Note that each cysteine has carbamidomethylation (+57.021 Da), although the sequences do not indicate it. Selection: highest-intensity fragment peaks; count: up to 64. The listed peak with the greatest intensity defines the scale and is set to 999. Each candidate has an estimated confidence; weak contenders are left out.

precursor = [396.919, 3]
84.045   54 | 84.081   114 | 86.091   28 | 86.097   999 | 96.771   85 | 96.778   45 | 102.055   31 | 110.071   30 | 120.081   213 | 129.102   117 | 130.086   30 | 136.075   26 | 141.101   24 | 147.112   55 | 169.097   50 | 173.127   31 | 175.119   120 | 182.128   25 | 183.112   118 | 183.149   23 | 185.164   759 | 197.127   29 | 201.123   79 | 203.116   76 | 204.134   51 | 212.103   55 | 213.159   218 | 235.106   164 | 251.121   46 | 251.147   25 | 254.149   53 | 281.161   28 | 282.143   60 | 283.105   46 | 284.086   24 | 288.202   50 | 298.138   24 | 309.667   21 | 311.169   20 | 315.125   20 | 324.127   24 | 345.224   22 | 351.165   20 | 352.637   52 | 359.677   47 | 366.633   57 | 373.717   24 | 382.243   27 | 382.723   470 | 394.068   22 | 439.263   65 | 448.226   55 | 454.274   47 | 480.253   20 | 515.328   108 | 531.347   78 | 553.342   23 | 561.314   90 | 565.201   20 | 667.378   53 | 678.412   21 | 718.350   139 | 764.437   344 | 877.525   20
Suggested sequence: VIVLPNVHIGK, probability 0.99
Theoretical neutral mass: 1187.7390 Da
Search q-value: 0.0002
Order not shown by the fragments: V1-I2, P5-N6, H8-I9
Ions assigned: 84.081 [imm K-NH3], 86.097 [imm L/I], 110.071 [imm H], 129.102 [y1-H2O], 130.086 [y1-NH3], 147.112 [y1], 185.164 [a2], 204.134 [y2], 212.103 [int(PN)], 213.159 [b2], 251.147 [int(HI)], 311.169 [int(PNV)], 382.723 [y7 2+], 439.263 [y8 2+], 448.226 [int(PNVH)], 454.274 [y4], 553.342 [y5], 561.314 [int(PNVHI)], 764.437 [y7], 877.525 [y8]

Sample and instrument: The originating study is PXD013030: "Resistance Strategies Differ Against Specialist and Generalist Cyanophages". Recorded for this sample: organism: Synechococcus; treatment: cyanophage infection. Digestion: trypsin. MS/MS on Q Exactive, fragmentation by HCD.